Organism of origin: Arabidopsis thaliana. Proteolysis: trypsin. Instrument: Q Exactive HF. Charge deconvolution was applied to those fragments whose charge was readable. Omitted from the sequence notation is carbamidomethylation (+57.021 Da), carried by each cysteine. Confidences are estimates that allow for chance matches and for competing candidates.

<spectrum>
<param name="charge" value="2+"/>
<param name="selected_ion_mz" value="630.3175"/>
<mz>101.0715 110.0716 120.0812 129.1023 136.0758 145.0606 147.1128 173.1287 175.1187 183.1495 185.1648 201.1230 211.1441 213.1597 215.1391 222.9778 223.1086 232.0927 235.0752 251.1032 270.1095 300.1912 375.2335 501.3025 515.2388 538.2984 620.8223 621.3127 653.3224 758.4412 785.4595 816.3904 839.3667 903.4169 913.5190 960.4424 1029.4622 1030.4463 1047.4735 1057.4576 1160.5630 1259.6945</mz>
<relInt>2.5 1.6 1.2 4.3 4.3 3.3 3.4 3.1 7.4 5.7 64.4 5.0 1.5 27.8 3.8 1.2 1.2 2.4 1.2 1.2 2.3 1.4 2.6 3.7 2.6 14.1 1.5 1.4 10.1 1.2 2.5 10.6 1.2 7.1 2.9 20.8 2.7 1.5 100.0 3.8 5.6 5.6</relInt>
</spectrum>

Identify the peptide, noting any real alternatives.
VLSGSYDYTVR
Estimated confidence: 99%
Competing matches: -

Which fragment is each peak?
mz,ion
136.0758,immonium Y
145.0606,internal SG
173.1287,internal LS-28
175.1187,y1
185.1648,a2
201.1230,internal LS
213.1597,b2
223.1086,internal SY-28
232.0927,internal SGS
251.1032,internal SY
300.1912,b3
375.2335,y3
515.2388,y9-18^2
538.2984,y4
621.3127,prec-18^2
653.3224,y5
816.3904,y6
903.4169,y7
960.4424,y8
1029.4622,y9-18
1030.4463,y9-17
1047.4735,y9
1160.5630,y10

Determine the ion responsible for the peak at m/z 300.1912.
The peak at m/z 300.1912 belongs to b3, i.e. the first 3 residues (VLS), charge 1+.

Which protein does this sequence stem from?
Uncharacterized protein (AXX17_At2g15630, A0A178W283), residues 193 to 203; the same sequence is also encoded elsewhere (other genes: 3).

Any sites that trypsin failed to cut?
None were missed.

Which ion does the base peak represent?
You are looking at y9 at m/z 1047.4735, which corresponds to the last 9 residues (SGSYDYTVR), charge 1+.